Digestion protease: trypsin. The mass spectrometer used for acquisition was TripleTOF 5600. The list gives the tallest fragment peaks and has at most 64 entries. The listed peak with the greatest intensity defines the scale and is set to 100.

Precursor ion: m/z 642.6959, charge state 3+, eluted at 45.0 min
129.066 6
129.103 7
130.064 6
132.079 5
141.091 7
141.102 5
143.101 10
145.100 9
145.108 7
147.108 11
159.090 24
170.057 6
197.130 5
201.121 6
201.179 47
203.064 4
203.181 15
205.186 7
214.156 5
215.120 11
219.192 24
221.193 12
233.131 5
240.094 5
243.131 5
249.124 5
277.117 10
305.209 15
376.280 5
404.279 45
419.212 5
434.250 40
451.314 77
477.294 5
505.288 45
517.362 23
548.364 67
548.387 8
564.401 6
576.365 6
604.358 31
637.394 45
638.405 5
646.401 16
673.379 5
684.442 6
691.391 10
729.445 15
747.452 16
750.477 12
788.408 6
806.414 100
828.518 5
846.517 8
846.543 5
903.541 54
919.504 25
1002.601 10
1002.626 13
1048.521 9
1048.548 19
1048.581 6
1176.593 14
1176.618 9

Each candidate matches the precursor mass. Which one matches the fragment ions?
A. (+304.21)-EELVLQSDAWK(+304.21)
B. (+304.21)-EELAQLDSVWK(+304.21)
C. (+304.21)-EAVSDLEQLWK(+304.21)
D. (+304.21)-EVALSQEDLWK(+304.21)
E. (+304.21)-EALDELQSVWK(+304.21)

C, (+304.21)-EAVSDLEQLWK(+304.21).

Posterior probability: 99%
Fragment ions: 451.31 y1, 637.39 y2, 750.48 y3, 434.25 b1, 505.29 b2, 604.36 b3, 691.39 b4, 806.41 b5, 919.50 b6, 1048.55 b7, 1176.59 b8, 673.38 b4-H2O, 788.41 b5-H2O, 477.29 a2, 576.37 a3, 203.06 internal SD, 243.13 internal LE, 159.09 imm. W, 305.21 intact tag